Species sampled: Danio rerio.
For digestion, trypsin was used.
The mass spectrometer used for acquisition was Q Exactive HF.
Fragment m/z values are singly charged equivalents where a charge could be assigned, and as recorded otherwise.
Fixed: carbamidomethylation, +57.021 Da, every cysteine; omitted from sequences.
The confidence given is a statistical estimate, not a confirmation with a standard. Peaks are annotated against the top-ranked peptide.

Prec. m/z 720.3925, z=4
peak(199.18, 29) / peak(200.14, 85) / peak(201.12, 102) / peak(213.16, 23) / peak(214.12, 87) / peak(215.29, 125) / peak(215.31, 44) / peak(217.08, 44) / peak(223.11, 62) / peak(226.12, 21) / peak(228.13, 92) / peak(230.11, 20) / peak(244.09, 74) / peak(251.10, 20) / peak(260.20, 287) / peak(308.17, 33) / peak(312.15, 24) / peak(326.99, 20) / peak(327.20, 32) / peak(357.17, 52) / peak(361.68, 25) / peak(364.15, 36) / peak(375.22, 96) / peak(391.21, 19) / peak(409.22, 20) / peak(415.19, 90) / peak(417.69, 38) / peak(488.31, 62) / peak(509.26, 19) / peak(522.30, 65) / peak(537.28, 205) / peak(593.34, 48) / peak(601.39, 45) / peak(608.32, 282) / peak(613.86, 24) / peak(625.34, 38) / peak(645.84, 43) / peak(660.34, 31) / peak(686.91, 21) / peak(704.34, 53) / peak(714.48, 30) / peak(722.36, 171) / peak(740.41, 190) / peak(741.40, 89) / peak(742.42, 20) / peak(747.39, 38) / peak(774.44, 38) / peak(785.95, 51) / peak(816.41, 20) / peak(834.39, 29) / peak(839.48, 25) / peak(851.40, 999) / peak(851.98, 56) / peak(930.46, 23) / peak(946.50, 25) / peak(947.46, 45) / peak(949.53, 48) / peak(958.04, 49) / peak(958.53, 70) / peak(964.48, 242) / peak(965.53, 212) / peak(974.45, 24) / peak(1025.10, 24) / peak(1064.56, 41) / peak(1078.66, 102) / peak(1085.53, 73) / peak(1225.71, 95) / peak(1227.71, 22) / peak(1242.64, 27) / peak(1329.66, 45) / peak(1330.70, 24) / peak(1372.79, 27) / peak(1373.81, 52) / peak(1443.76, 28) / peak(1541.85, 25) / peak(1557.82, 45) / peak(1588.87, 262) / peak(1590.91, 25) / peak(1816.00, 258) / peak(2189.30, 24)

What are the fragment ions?
260.20: y2 | 375.22: y3 | 488.31: y4 | 601.39: y5 | 714.48: y6 | 1078.66: y9 | 1225.71: y10 | 1372.79: y11 | 686.91: y11++ | 1588.87: y13 | 1816.00: y15 | 958.04: y16++ | 308.17: b3 | 409.22: b4 | 537.28: b5 | 608.32: b6 | 722.36: b7 | 361.68: b7++ | 851.40: b8 | 964.48: b9 | 645.84: b12++ | 742.42: y12-H2O++ | 949.53: y16-NH3++ | 391.21: b4-H2O | 704.34: b7-H2O | 834.39: b8-NH3 | 417.69: b8-NH3++ | 947.46: b9-NH3 | 200.14: int. NL-CO | 201.12: int. LS | 213.16: int. LV | 214.12: int. VN | 217.08: int. SE | 228.13: int. NL | 230.11: int. TQ | 244.09: int. NE | 327.20: int. LVN | 357.17: int. NEL | 364.15: int. SEF | 415.19: int. TQAN

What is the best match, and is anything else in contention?
HGITQANELVNLSEFFLNHILIDLK, near certain

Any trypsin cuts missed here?
No missed cleavages.